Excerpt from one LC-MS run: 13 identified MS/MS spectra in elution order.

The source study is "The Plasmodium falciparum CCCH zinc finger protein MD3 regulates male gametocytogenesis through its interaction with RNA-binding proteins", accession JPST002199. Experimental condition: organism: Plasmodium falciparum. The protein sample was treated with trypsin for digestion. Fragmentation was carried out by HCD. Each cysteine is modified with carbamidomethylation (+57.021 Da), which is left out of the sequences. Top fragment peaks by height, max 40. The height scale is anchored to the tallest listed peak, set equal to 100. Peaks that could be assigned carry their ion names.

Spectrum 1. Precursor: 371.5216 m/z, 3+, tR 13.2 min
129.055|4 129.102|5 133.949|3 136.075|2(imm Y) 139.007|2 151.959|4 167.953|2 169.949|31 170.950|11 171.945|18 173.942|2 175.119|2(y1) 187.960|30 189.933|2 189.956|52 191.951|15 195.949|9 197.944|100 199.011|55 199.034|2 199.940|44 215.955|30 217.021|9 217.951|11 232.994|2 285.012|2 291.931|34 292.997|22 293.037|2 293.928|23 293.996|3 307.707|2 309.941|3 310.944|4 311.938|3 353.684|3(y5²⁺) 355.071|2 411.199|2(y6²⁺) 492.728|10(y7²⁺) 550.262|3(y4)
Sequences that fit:
#1 KYDRPYDR, probability 90%

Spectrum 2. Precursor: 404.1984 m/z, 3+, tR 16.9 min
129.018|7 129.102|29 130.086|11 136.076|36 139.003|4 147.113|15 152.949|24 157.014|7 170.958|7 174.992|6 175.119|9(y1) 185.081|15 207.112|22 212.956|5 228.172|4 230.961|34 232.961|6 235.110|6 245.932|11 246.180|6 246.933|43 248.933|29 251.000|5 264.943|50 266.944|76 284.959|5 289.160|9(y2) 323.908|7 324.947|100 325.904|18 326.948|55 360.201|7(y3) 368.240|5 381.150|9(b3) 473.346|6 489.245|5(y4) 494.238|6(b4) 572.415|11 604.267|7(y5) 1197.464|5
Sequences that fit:
#1 NEHIIDEANR, probability 90%

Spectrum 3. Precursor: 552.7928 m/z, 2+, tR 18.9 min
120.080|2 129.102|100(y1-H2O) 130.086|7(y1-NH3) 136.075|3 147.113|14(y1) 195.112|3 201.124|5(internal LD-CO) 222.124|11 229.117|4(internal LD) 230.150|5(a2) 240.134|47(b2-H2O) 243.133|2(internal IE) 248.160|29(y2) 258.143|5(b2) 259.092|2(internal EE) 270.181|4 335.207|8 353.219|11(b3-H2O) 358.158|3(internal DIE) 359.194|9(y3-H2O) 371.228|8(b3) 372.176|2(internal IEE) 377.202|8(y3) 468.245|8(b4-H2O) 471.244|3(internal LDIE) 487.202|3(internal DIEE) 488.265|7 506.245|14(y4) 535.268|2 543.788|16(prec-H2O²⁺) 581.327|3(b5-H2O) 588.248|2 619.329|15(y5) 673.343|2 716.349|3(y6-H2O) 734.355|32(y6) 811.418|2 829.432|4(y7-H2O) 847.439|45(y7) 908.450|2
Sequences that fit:
#1 EKLDIEETK, probability 99%

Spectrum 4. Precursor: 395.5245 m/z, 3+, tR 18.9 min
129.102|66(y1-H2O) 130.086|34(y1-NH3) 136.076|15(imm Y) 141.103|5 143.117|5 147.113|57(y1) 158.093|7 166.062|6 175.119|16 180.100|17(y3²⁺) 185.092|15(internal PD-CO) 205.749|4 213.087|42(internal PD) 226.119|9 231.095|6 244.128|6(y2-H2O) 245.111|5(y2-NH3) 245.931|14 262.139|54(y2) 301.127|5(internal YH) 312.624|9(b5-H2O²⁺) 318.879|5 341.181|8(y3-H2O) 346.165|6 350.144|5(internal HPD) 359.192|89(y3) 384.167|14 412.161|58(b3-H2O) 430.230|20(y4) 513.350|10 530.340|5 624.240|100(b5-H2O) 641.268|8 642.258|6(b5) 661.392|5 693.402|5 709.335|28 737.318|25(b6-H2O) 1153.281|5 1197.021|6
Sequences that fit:
#1 EYHPDIAPDK, probability 99%

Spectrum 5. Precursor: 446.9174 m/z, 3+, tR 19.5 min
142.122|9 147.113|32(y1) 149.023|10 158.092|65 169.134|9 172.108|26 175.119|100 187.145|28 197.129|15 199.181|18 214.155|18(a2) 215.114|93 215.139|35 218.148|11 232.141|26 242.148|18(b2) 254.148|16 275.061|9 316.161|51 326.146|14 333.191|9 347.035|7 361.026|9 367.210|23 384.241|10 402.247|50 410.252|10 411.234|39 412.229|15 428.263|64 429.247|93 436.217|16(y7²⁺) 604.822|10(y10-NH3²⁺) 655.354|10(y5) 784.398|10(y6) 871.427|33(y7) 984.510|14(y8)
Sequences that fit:
#1 IQLLSEEHNKK, probability 99%

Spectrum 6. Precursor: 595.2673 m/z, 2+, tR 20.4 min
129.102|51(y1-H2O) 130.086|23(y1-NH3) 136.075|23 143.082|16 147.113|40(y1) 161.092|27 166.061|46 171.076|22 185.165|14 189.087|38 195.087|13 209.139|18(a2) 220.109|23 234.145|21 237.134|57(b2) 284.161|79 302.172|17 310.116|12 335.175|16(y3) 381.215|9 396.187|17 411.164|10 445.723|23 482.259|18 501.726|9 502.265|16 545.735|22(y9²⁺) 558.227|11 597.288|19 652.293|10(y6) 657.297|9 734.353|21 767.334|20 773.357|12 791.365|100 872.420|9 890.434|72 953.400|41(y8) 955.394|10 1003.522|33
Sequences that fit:
#1 VHWDTSEGMK, probability 99%

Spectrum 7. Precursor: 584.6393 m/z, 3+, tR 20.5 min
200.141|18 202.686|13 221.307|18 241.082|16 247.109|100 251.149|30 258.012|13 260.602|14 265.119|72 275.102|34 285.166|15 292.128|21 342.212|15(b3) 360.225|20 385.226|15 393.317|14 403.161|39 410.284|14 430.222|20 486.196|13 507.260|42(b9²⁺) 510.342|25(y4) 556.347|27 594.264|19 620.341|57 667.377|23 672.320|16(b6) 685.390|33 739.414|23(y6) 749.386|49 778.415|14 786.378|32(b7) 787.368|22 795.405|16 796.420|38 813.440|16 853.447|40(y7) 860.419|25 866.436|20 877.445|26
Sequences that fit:
#1 VKNNESNINNDLHIK, probability 90%

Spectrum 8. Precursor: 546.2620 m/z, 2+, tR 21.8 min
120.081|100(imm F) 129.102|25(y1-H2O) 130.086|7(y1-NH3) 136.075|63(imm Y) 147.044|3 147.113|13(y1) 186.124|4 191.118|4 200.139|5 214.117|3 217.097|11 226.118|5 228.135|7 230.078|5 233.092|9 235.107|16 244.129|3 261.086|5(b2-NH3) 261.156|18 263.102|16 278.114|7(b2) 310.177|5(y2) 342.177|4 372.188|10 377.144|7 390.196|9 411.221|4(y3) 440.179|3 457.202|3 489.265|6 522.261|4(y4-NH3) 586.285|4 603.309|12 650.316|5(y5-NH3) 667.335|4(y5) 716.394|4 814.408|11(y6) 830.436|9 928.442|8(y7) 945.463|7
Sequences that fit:
#1 YNFQQTYK, probability 99%

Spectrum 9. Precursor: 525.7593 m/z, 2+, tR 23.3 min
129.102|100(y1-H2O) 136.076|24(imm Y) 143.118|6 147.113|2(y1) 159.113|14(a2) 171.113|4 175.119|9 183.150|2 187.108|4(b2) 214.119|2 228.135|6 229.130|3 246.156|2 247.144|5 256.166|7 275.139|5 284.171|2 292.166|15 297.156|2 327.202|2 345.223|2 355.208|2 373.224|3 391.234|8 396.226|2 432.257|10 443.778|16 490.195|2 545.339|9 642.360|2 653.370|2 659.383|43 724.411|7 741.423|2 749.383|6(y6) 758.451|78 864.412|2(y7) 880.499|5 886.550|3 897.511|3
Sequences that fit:
#1 SVDPYNDLK, probability 90%
Likely co-fragmented peptide: YKVNLSVAR [z=2] - 175.119 is y1 | 246.156 is y2 | 292.166 is b2 | 345.223 is y3 | 391.234 is b3 | 432.257 is y4 | 545.339 is y5 | 659.383 is y6 | 758.451 is y7 | 886.550 is y8

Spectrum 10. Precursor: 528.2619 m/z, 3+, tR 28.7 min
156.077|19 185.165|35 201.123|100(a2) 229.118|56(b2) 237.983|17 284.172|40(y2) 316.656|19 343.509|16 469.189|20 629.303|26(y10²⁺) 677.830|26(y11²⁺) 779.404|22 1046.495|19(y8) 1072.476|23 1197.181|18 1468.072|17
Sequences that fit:
#1 VEPPNCFDQVLHK, probability 90%

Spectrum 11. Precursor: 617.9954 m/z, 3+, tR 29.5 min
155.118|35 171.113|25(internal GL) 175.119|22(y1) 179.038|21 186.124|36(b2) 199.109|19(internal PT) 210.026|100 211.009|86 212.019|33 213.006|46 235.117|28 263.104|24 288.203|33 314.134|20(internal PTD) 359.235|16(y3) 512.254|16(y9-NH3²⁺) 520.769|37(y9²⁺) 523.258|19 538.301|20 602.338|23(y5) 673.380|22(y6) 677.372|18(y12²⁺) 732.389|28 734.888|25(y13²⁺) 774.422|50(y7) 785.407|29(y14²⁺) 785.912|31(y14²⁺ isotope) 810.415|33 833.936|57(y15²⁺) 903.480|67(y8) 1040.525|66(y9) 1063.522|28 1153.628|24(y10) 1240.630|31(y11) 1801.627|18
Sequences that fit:
#1 GKPTDLSIHETAWGLAR, probability 99%

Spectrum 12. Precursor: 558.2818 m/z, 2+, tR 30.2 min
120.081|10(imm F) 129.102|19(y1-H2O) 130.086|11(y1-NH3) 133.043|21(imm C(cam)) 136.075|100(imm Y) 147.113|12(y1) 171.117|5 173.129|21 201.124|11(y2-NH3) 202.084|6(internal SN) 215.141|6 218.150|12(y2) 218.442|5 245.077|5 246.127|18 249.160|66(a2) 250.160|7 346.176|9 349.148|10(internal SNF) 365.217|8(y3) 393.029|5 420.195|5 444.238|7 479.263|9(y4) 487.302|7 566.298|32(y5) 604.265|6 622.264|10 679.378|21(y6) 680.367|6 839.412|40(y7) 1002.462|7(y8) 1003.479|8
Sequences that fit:
#1 LYCISNFAK, probability 99%

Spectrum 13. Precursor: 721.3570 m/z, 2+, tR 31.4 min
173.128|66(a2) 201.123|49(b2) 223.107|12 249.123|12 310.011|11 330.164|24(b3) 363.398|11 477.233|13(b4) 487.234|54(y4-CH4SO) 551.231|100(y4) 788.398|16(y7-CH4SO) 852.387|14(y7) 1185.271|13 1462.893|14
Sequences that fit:
#1 TVEFITTVPCM[+15.9949]K, probability 90%